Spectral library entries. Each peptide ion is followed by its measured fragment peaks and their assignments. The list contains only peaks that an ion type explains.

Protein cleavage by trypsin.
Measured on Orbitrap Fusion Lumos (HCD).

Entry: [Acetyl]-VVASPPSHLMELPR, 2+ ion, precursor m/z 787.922
175.119/16% [y1] 241.154/100% [b2] 272.171/19% [y2]
312.192/92% [b3] 381.213/20% [b4-H2O] 385.255/29% [y3]
588.813/74% [y10^2+] 645.339/26% [y5] 758.422/28% [y6]
1079.566/57% [y9] 1176.615/93% [y10] 1263.651/19% [y11]
Match confidence: firm

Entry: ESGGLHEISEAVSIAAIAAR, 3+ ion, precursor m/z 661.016
175.119/19% [y1] 246.156/12% [y2] 317.193/10% [y3]
430.277/20% [y4] 501.314/55% [y5] 555.756/12% [b11^2+]
572.351/100% [y6] 639.801/14% [b13-H2O^2+] 685.435/26% [y7]
710.309/11% [b7] 772.467/78% [y8] 805.383/15% [b8-H2O]
823.394/17% [b8] 871.536/12% [y9] 892.414/10% [b9-H2O]
1021.457/19% [b10-H2O] 1039.467/19% [b10] 1092.493/15% [b11-H2O]
1110.504/47% [b11] 1209.572/11% [b12] 1278.595/28% [b13-H2O]
1296.604/11% [b13]
Match confidence: firm

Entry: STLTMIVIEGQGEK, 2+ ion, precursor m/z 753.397
189.086/14% [b2] 215.138/11% [int. TL] 233.095/7% [int. TM]
284.159/25% [b3-H2O] 328.168/7% [int. LTM-H2O] 333.175/15% [y3]
346.178/8% [int. LTM] 385.207/26% [b4-H2O] 403.217/9% [b4]
461.232/9% [y4] 516.247/19% [b5-H2O] 518.254/41% [y5]
534.259/10% [b5] 629.286/8% [y6-H2O] 647.296/29% [y6]
760.379/51% [y7] 859.447/100% [y8] 972.529/66% [y9]
1103.567/41% [y10] 1204.616/41% [y11]
Match confidence: firm

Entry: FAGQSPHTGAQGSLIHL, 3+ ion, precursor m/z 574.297
186.087/8% [int. GQ] 191.118/89% [a2] 219.113/41% [b2]
235.119/15% [int. PH] 251.150/17% [y2-H2O] 269.161/100% [y2]
382.245/14% [y3] 558.301/8% [y11-H2O^2+] 567.307/22% [y11^2+]
606.828/11% [y12-H2O^2+] 615.833/39% [y12^2+] 639.380/12% [y6]
650.343/8% [y13-H2O^2+] 659.350/9% [y13^2+] 714.866/8% [y14-NH3^2+]
742.884/23% [y15-H2O^2+] 751.888/74% [y15^2+] 778.400/11% [y16-H2O^2+]
787.407/55% [y16^2+] 895.499/20% [y9] 996.546/31% [y10]
1133.602/12% [y11] 1230.659/19% [y12]
Match confidence: firm

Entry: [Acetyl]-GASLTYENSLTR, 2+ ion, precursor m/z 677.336
171.076/8% [b2] 173.128/4% [int. SL-CO] 175.119/10% [y1]
201.123/2% [int. SL] 215.139/3% [int. LT] 230.114/8% [a3]
240.098/43% [b3-H2O] 258.108/21% [b3] 276.166/5% [y2]
284.160/5% [int. SLT-H2O] 302.171/3% [int. SLT] 353.182/17% [b4-H2O]
371.193/7% [b4] 454.230/15% [b5-H2O] 472.240/7% [b5]
476.283/4% [y4] 583.296/4% [y10-H2O^2+] 590.326/19% [y5]
617.293/3% [b6-H2O] 668.331/5% [p-H2O^2+] 701.357/3% [y6-H2O]
719.368/31% [y6] 865.404/3% [y7-NH3] 882.430/59% [y7]
965.466/4% [y8-H2O] 966.451/4% [y8-NH3] 983.478/100% [y8]
1078.552/4% [y9-H2O] 1096.561/17% [y9] 1183.593/3% [y10]
Match confidence: firm